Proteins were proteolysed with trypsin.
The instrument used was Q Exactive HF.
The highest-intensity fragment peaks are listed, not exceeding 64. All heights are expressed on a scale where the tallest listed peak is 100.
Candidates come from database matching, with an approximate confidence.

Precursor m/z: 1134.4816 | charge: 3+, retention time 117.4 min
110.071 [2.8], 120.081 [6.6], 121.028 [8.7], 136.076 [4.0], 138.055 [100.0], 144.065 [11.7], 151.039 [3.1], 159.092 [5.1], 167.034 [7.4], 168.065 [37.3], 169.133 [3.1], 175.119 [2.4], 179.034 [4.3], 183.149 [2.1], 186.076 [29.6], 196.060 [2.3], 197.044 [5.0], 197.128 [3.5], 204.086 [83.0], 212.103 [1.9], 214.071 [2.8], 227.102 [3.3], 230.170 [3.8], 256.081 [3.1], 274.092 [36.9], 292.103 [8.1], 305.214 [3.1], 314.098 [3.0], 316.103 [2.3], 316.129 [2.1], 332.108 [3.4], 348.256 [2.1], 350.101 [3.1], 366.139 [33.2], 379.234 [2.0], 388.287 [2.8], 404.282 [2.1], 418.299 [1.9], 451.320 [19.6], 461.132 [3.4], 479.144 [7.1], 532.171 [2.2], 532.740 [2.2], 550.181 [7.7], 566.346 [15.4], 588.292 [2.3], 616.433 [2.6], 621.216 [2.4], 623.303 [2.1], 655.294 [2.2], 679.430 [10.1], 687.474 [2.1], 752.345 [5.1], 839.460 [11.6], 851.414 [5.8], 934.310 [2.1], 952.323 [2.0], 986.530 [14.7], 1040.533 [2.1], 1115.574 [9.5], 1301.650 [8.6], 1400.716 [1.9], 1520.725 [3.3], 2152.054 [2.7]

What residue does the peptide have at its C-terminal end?
Residue: lysine (K).

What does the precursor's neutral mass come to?
The calculation (m/z − 1.00728) × 3 returns 3400.423 Da.

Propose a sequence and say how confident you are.
[Acetyl]-SSDM[Oxidation]AADDTEAPVLS[Phospho]EDEVWEFC[Carbamidomethyl]LDK[TMTpro], probability 0.98

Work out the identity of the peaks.
  451.320 y1+
  566.346 y2+
  679.430 y3+
  839.460 y4+
  986.530 y5+
  1115.574 y6+
  1301.650 y7+
  1400.716 y8+
  332.108 b3+
  479.144 b4+
  550.181 b5+
  621.216 b6+
  952.323 b9+
  2152.054 y15-H3PO4+
  314.098 b3-H2O+
  461.132 b4-H2O+
  532.171 b5-H2O+
  934.310 b9-H2O+
  350.101 internal SDM[Oxidation]
  120.081 immonium F
  159.092 immonium W
  305.214 whole tag

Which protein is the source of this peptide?
E3 ubiquitin-protein ligase (Nedd4, A6KEM7), residues 2 to 27; it is shared, with other genes numbering 1.